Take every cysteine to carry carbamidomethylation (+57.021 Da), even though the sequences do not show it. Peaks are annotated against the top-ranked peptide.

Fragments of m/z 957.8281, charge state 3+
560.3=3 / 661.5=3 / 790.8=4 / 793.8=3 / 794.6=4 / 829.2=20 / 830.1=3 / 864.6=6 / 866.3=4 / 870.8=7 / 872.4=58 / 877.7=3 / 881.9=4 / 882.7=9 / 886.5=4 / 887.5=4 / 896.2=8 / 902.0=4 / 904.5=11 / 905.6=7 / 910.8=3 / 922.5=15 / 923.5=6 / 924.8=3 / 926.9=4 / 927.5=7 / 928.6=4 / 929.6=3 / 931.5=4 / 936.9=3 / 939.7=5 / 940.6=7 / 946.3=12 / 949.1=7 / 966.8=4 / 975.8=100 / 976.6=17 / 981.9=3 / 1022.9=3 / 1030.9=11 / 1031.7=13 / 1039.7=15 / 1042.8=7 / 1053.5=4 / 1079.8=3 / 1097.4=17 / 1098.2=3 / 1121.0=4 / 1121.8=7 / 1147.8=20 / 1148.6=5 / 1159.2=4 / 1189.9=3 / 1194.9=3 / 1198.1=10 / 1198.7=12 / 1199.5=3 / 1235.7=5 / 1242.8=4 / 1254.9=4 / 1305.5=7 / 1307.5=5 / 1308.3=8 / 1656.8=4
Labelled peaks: y9 = 1053.5 | y14 = 1656.8 | y14++ = 829.2 | y17++ = 975.8 | y18++ = 1039.7 | y19++ = 1097.4 | y20++ = 1147.8 | y21++ = 1198.1 | y22++ = 1254.9 | b7 = 794.6 | b8 = 922.5 | b5-H2O = 560.3 | b8-H2O = 904.5 | y18-H2O++ or y18-NH3++ = 1030.9 | b8-H2O M+1 = 905.6 | b8 M+1 = 923.5
Assignment: YVTLTTDQPPVPLYETPHTLTDEIK [fairly high, 90%]
Mods: none | Calculated mass: 2870.4590 Da | Intensity explained: 45% | Cleavages seen: 8 of 24

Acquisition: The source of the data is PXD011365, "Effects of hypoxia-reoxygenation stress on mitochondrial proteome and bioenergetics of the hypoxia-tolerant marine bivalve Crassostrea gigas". The sample under study is from Magallana gigas. Sample conditions: material: gill mitochondria; extract: phosphoprotein-enriched mitochondrial proteins. The proteins had been digested by trypsin. Fragment masses are of low resolution, good to about 0.5 m/z.